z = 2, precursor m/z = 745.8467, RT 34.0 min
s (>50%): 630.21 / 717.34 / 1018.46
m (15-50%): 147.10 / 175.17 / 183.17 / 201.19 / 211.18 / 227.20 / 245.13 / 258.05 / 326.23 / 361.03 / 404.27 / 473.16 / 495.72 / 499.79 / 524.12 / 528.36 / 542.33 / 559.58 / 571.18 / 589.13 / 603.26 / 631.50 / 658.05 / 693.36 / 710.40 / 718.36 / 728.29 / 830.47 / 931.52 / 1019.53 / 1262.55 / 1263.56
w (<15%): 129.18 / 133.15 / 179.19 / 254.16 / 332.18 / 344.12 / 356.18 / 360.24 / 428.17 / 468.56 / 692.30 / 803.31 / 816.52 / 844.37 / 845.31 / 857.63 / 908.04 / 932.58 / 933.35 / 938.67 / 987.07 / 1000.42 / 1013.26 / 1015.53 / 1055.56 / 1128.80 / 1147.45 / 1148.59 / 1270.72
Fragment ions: {"630.21": "y5", "1018.46": "y9", "717.34": "y6", "201.19": "a2", "931.52": "y8", "1262.55": "y11", "830.47": "y7", "718.36": "y6 iso1", "1019.53": "y9 iso1", "1263.56": "y11 iso1", "211.18": "b2-18", "404.27": "y3", "473.16": "b4", "147.10": "y1", "344.12": "b3", "932.58": "y8 iso1", "1147.45": "y10", "1000.42": "y9-18", "1148.59": "y10 iso1"}
What it could be:
1. EVDESTLSPEEQK - 0.99
Modifications: none; Elemental formula: C61H99N15O28; Calculated mass: 1489.6784 Da; Share of listed intensity explained: 45%; Bonds covered: 9 of 12; Protein: Splicing factor 3B subunit 1 (sf3b1, F1QQZ1); Residues: 492-504; Protein's organism: Danio rerio; Measured neutral mass: 1489.679 Da; Residues whose order the peaks leave open: E1-V2, P9-E10, E11-Q12

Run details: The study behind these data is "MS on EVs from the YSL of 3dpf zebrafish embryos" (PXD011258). Material from Danio rerio was analysed. The proteins were cleaved with trypsin. Spectra were acquired by HCD fragmentation; the instrument was LTQ Orbitrap. Expect fragment mass errors of up to 0.5 m/z.